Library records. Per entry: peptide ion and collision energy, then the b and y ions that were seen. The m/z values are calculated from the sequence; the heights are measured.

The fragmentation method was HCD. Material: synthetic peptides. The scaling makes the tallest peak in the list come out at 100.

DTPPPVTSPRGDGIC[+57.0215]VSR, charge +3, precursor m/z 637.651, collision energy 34
  175.119 = 7% [y1]
  217.082 = 5% [b2]
  521.250 = 2% [y4]
  558.783 = 1% [y10²⁺]
  602.299 = 4% [y11²⁺]
  652.822 = 19% [y12²⁺]
  691.356 = 12% [y6]
  702.357 = 12% [y13²⁺]
  750.883 = 100% [y14²⁺]
  799.409 = 78% [y15²⁺]
  847.936 = 35% [y16²⁺]
  863.404 = 2% [y8]

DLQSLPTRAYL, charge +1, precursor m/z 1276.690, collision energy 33
  229.118 = 4% [b2]
  295.165 = 1% [y2]
  357.177 = 13% [b3]
  444.209 = 18% [b4]
  522.303 = 8% [y4]
  557.293 = 3% [b5]
  720.404 = 23% [y6]
  833.488 = 12% [y7]
  911.495 = 19% [b8]
  920.520 = 6% [y8]
  982.532 = 5% [b9]
  1048.579 = 9% [y9]
  1145.595 = 8% [b10]
  1161.663 = 100% [y10]

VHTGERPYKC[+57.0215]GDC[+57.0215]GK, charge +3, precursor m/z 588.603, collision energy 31
  147.113 = 2% [y1]
  204.134 = 3% [y2]
  237.135 = 42% [b2]
  338.182 = 4% [b3]
  364.165 = 12% [y3]
  536.213 = 2% [y5]
  685.303 = 1% [y11²⁺]
  696.244 = 3% [y6]
  700.822 = 6% [b12²⁺]
  713.814 = 19% [y12²⁺]
  764.338 = 100% [y13²⁺]
  809.348 = 2% [b14²⁺]
  832.867 = 4% [y14²⁺]
  1084.455 = 2% [y9]

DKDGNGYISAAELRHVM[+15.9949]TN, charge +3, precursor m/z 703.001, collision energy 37
  133.061 = 100% [y1]
  234.108 = 62% [y2]
  244.129 = 72% [b2]
  359.156 = 71% [b3]
  381.144 = 31% [y3]
  416.178 = 17% [b4]
  530.221 = 15% [b5]
  587.242 = 27% [b6]
  617.271 = 19% [y5]
  622.806 = 9% [y11²⁺]
  679.348 = 7% [y12²⁺]
  745.865 = 21% [b14²⁺]
  750.305 = 54% [b7]
  773.372 = 20% [y6]
  814.395 = 31% [b15²⁺]
  863.389 = 16% [b8]
  863.929 = 8% [b16²⁺]
  886.456 = 22% [y7]
  932.436 = 10% [y17²⁺]
  1015.499 = 19% [y8]
  1086.536 = 27% [y9]
  1157.573 = 14% [y10]
  1244.605 = 43% [y11]
  1357.689 = 14% [y12]

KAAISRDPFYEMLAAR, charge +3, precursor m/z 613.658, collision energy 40
  175.119 = 100% [y1]
  200.139 = 9% [b2]
  246.156 = 7% [y2]
  271.176 = 6% [b3]
  317.193 = 17% [y3]
  371.714 = 4% [b7²⁺]
  384.261 = 2% [b4]
  430.277 = 16% [y4]
  549.276 = 3% [y9²⁺]
  561.318 = 29% [y5]
  575.306 = 4% [b10²⁺]
  639.828 = 2% [b11²⁺]
  684.840 = 3% [y11²⁺]
  690.360 = 24% [y6]
  728.356 = 9% [y12²⁺]
  742.421 = 5% [b7]
  784.898 = 12% [y13²⁺]
  820.417 = 97% [y14²⁺]
  853.424 = 18% [y7]
  855.935 = 60% [y15²⁺]
  986.542 = 5% [b9]
  1000.492 = 5% [y8]
  1097.545 = 44% [y9]
  1212.572 = 5% [y10]

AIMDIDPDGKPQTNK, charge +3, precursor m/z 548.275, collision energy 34
  131.081 = 4% [y2²⁺]
  147.113 = 52% [y1]
  185.128 = 40% [b2]
  261.156 = 9% [y2]
  362.203 = 10% [y3]
  386.719 = 4% [y7²⁺]
  431.196 = 6% [b4]
  444.233 = 5% [y8²⁺]
  492.759 = 100% [y9²⁺]
  528.755 = 4% [b10²⁺]
  550.273 = 26% [y10²⁺]
  587.315 = 82% [y5]
  606.815 = 9% [y11²⁺]
  664.328 = 17% [y12²⁺]
  715.410 = 5% [y6]
  729.848 = 16% [y13²⁺]
  772.431 = 26% [y7]
  887.458 = 12% [y8]
  928.408 = 4% [b9]
  984.511 = 58% [y9]
  1099.538 = 11% [y10]

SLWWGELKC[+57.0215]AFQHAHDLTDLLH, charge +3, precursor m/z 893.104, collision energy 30
  156.077 = 100% [y1]
  201.123 = 10% [b2]
  269.161 = 18% [y2]
  382.245 = 7% [y3]
  387.203 = 21% [b3]
  482.248 = 2% [y8²⁺]
  497.272 = 4% [y4]
  517.767 = 1% [y9²⁺]
  573.282 = 5% [b4]
  586.296 = 4% [y10²⁺]
  598.320 = 3% [y5]
  630.303 = 2% [b5]
  711.404 = 4% [y6]
  723.860 = 1% [y12²⁺]
  759.346 = 4% [b6]
  822.393 = 1% [b13²⁺]
  826.430 = 13% [y7]
  839.394 = 6% [y14²⁺]
  857.912 = 3% [b14²⁺]
  872.430 = 2% [b7]
  903.441 = 7% [y15²⁺]
  926.441 = 2% [b15²⁺]
  959.983 = 3% [y16²⁺]
  963.489 = 9% [y8]
  983.954 = 3% [b16²⁺]
  1024.505 = 2% [y17²⁺]
  1034.526 = 7% [y9]
  1040.497 = 4% [b17²⁺]
  1053.015 = 19% [y18²⁺]
  1091.020 = 2% [b18²⁺]
  1146.055 = 13% [y19²⁺]
  1148.534 = 14% [b19²⁺]
  1171.585 = 5% [y10]
  1205.076 = 7% [b20²⁺]
  1231.593 = 1% [b10]
  1239.095 = 4% [y20²⁺]
  1261.618 = 4% [b21²⁺]
  1506.720 = 2% [b12]
  1677.780 = 1% [y14]
  1714.816 = 1% [b14]

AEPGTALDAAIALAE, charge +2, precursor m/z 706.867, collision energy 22
  148.060 = 36% [y1]
  201.087 = 34% [b2]
  219.098 = 100% [y2]
  332.182 = 23% [y3]
  403.219 = 32% [y4]
  456.209 = 5% [b5]
  516.303 = 13% [y5]
  527.246 = 10% [b6]
  587.340 = 6% [y6]
  640.330 = 15% [b7]
  658.377 = 3% [y7]
  755.357 = 4% [b8]
  773.404 = 4% [y8]
  826.394 = 11% [b9]
  886.488 = 2% [y9]
  897.431 = 19% [b10]
  957.525 = 2% [y10]
  1010.515 = 33% [b11]
  1081.552 = 57% [b12]
  1194.636 = 35% [b13]
  1212.647 = 7% [y13]
  1265.674 = 6% [b14]

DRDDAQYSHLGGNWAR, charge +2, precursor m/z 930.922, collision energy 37
  175.119 = 100% [y1]
  387.162 = 28% [b3]
  502.189 = 81% [b4]
  544.723 = 25% [b9²⁺]
  660.321 = 52% [y6]
  701.285 = 27% [b6]
  715.308 = 26% [b13²⁺]
  773.405 = 31% [y7]
  864.348 = 25% [b7]
  873.409 = 97% [y15²⁺]
  910.464 = 21% [y8]
  951.380 = 25% [b8]
  997.496 = 40% [y9]
  1160.560 = 23% [y10]
  1359.655 = 63% [y12]
  1474.682 = 23% [y13]

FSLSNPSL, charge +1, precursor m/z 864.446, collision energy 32
  132.102 = 1% [y1]
  219.134 = 12% [y2]
  235.108 = 14% [b2]
  316.187 = 100% [y3]
  348.192 = 3% [b3]
  430.230 = 12% [y4]
  435.224 = 7% [b4]
  517.262 = 1% [y5]
  549.267 = 8% [b5]
  630.346 = 1% [y6]
  646.320 = 2% [b6]
  717.378 = 1% [y7]
  733.352 = 1% [b7]

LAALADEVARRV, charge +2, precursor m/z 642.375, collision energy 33
  118.086 = 1% [y1]
  185.128 = 35% [b2]
  256.166 = 48% [b3]
  274.187 = 6% [y2]
  365.222 = 100% [y6²⁺]
  369.250 = 12% [b4]
  422.735 = 4% [y7²⁺]
  430.288 = 2% [y3]
  440.287 = 4% [b5]
  458.254 = 4% [y8²⁺]
  501.326 = 2% [y4]
  514.796 = 9% [y9²⁺]
  550.315 = 19% [y10²⁺]
  555.314 = 11% [b6]
  583.836 = 19% [b11²⁺]
  585.833 = 15% [y11²⁺]
  600.394 = 7% [y5]
  684.356 = 3% [b7]
  729.437 = 17% [y6]
  844.464 = 6% [y7]
  915.501 = 9% [y8]
  1028.585 = 4% [y9]
  1099.622 = 3% [y10]

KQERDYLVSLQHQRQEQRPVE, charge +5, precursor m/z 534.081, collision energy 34
  148.060 = 11% [y1]
  247.129 = 1% [y2]
  257.161 = 1% [b2]
  271.656 = 1% [b4²⁺]
  329.169 = 5% [b5²⁺]
  344.182 = 4% [y3]
  373.865 = 1% [b9³⁺]
  410.701 = 4% [b6²⁺]
  436.225 = 24% [y10³⁺]
  443.225 = 1% [y7²⁺]
  454.245 = 1% [b11³⁺]
  467.243 = 19% [b7²⁺]
  478.911 = 1% [y11³⁺]
  499.932 = 2% [b12³⁺]
  500.283 = 4% [y4]
  516.606 = 3% [y12³⁺]
  516.777 = 14% [b8²⁺]
  521.275 = 15% [y8²⁺]
  542.618 = 1% [b13³⁺]
  545.617 = 11% [y13³⁺]
  560.293 = 20% [b9²⁺]
  578.640 = 11% [y14³⁺]
  585.305 = 50% [y9²⁺]
  616.334 = 2% [y15³⁺]
  616.835 = 6% [b10²⁺]
  628.341 = 9% [y5]
  653.834 = 100% [y10²⁺]
  670.689 = 1% [y16³⁺]
  680.352 = 2% [b16³⁺]
  680.865 = 2% [b11²⁺]
  717.863 = 35% [y11²⁺]
  757.384 = 3% [y6]
  774.406 = 10% [y12²⁺]
  817.922 = 33% [y13²⁺]
  820.395 = 1% [b6]
  867.456 = 11% [y14²⁺]
  885.442 = 2% [y7]
  933.479 = 2% [b7]
  1119.579 = 1% [b9]
  1232.663 = 1% [b10]

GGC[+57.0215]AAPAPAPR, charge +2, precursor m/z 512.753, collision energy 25
  115.050 = 1% [b2]
  175.119 = 1% [y1]
  272.172 = 2% [y2]
  275.081 = 9% [b3]
  304.679 = 2% [y6²⁺]
  340.198 = 1% [y7²⁺]
  343.209 = 1% [y3]
  346.118 = 9% [b4]
  417.155 = 38% [b5]
  440.262 = 6% [y4]
  455.732 = 3% [y9²⁺]
  511.299 = 2% [y5]
  514.208 = 1% [b6]
  585.245 = 2% [b7]
  608.352 = 100% [y6]
  679.389 = 16% [y7]
  682.298 = 1% [b8]
  750.426 = 9% [y8]
  753.335 = 1% [b9]

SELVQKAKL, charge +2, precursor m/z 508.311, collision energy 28
  132.102 = 7% [y1]
  217.082 = 100% [b2]
  260.197 = 14% [y2]
  330.166 = 56% [b3]
  331.234 = 8% [y3]
  343.732 = 4% [y6²⁺]
  400.274 = 46% [y7²⁺]
  429.234 = 13% [b4]
  442.764 = 11% [b8²⁺]
  459.329 = 17% [y4]
  464.795 = 8% [y8²⁺]
  557.293 = 2% [b5]
  587.388 = 43% [y5]
  685.388 = 3% [b6]
  686.456 = 59% [y6]
  756.425 = 20% [b7]
  799.540 = 55% [y7]
  884.520 = 3% [b8]